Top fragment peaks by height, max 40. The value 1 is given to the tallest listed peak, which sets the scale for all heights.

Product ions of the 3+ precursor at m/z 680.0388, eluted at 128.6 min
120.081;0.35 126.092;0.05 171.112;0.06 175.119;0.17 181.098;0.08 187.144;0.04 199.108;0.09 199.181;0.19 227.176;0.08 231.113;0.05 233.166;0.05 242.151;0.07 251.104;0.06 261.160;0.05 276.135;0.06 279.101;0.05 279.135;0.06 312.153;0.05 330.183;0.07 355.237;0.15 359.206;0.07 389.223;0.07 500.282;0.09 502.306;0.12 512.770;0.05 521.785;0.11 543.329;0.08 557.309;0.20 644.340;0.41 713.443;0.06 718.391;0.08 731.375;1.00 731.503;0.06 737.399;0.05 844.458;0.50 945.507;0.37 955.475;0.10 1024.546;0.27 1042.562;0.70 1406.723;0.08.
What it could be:
1. LIQFISFFPTISSGPIDR - very high
Calculated mass: 2037.0935 Da
Observed mass: 2037.095 Da
Peak labels:
y7	731.375
y10	1042.562
y8	844.458
y6	644.340
y9	945.507
imm. F	120.081
y10-H2O	1024.546
y5	557.309
a2	199.181
y1	175.119
b3	355.237
b4	502.306
y10(2+)	521.785
PT internal	199.108
y4	500.282
b2	227.176
PT-H2O internal	181.098
IQ internal	242.151
IQF internal	389.223
PT-CO internal	171.112
QF internal	276.135
FI internal	261.160
FI-CO internal	233.166

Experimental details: The sample material stems from Staphylococcus aureus. For digestion, trypsin was used. Spectra were acquired on Orbitrap Fusion Lumos.